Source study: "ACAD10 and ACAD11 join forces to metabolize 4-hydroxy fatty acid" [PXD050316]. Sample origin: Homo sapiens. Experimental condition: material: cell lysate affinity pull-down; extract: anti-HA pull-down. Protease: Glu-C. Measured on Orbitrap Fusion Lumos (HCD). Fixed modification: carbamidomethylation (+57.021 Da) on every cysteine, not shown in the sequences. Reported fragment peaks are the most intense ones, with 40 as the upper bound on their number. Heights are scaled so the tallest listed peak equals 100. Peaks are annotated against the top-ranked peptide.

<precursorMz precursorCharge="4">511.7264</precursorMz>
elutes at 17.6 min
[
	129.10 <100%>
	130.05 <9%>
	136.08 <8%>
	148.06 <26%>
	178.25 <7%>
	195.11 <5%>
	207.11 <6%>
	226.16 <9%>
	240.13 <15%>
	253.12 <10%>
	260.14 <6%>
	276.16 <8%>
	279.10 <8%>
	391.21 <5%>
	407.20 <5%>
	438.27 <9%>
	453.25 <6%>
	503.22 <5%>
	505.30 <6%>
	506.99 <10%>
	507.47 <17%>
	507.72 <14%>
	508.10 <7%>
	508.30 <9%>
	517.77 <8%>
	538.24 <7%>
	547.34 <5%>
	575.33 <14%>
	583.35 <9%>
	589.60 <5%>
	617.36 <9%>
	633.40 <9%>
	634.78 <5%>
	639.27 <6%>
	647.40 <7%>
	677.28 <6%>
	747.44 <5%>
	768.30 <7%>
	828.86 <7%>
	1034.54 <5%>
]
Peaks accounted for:
y1	148.06
y2	279.10
y3	407.20
y4	538.24
y6	768.30
y10++	634.78
y13++	828.86
y15+++	639.27
b2	260.14
b5	677.28
y1-H2O	130.05
parent-NH3++++	507.47
parent-NH3++++ isotope	507.72
Best hit: KMQCEVKDEKDDMKME - 0.99
Mods: only the fixed ones; Molecular formula: C81H138N22O31S4; Theoretical neutral mass: 2042.8781 Da; Share of listed intensity explained: 29%; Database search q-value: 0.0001; Source protein: Protein LLP homolog (LLPH, Q9BRT6); Protein positions: 61-76; Neutral mass: 2042.876 Da; Order not fixed by the main ion series: C4-E5, K7-K10